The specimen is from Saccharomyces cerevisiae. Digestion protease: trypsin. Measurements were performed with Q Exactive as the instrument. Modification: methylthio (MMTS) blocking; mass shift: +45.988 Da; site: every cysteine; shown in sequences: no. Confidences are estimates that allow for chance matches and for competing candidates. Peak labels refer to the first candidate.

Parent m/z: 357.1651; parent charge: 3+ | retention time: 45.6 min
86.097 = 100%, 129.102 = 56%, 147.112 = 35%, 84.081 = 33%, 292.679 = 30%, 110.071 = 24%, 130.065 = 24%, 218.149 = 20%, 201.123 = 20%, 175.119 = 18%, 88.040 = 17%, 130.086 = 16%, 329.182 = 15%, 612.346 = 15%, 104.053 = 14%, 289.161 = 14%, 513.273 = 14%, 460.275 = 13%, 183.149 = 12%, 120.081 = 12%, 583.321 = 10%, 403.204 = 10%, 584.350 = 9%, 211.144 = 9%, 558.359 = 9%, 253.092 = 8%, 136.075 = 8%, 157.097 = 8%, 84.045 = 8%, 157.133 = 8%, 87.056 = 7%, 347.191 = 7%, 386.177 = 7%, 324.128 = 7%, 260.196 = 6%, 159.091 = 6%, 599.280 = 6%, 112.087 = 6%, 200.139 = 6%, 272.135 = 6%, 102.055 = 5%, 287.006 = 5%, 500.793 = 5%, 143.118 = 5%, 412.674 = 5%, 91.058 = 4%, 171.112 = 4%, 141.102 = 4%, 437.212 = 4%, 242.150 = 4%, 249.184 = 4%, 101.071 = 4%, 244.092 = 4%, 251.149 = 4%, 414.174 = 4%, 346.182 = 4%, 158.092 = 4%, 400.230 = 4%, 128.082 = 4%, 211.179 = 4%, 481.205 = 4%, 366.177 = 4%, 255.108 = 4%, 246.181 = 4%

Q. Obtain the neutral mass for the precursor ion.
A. The neutral mass is 1068.473 Da, from (m/z − 1.00728) × 3.

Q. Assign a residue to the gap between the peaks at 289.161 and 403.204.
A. The observed gap, 114.043, agrees with the residue mass of asparagine (N), 114.043.

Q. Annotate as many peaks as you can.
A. y1 (175.119), y2 (289.161), y3 (403.204), b3 (366.177), b4 (481.205), y1-NH3 (158.092), y2-NH3 (272.135), y3-NH3 (386.177), y6-NH3++ (412.674), a1 (88.040), a2 (201.123), imm(L/I) (86.097), imm(N) (87.056), imm(H) (110.071), imm(R-NH3) (112.087), imm(W) (159.091)

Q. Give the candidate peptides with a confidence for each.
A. DIHDWNNR - 99%
Likely also present: AIRDGVIEAK [z=3] - y1 (147.112), y2 (218.149), y3 (347.191), y4 (460.275), b5 (513.273), b6 (612.346)